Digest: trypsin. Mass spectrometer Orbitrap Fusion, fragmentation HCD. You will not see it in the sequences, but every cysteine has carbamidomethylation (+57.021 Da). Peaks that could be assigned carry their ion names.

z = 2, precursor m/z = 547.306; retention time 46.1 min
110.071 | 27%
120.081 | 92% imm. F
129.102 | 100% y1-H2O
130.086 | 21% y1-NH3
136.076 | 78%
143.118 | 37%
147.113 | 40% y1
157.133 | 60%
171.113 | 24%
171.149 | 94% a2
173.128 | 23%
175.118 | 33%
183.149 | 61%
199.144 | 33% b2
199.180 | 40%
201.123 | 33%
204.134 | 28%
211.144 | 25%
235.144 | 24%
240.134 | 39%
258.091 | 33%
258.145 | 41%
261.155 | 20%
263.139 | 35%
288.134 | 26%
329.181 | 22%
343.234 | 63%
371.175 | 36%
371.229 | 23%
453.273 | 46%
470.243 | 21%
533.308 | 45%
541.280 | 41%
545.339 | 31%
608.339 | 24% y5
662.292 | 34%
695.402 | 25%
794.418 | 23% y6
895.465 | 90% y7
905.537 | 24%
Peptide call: VVTWNFVTK - firm
Mods: none; Intensity explained: 32%; Bond coverage: 4 of 8; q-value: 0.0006; Measured neutral mass: 1092.597 Da